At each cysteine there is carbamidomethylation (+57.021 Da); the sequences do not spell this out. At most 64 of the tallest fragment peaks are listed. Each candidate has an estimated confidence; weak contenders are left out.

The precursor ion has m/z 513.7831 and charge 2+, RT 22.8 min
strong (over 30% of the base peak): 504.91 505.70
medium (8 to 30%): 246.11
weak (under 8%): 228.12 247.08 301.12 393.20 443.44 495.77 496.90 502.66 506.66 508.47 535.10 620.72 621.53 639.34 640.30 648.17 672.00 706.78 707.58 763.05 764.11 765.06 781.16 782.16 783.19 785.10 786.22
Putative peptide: QIHLSSDVK 95%
Modified residues: none | Elemental formula: C44H75N13O15 | Calculated mass: 1025.5506 Da | Error: +1.1 ppm | Bond coverage: 2 of 8 | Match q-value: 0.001 | Residues whose order the peaks leave open: Q1-I2, H3-D7, V8-K9
Interpreted peaks: 504.91 (precursor-H2O++) | 246.11 (y2) | 781.16 (b7) | 764.11 (b7-NH3) | 393.20 (y7++) | 765.06 (b7-NH3 isotope) | 782.16 (b7 isotope) | 785.10 (y7) | 786.22 (y7 isotope)

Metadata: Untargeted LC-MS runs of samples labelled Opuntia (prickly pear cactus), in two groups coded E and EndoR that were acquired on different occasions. Enzymatic digestion was performed using trypsin. Fragmentation was carried out by CID. Fragments were measured at unit resolution, so match them within 0.5 m/z.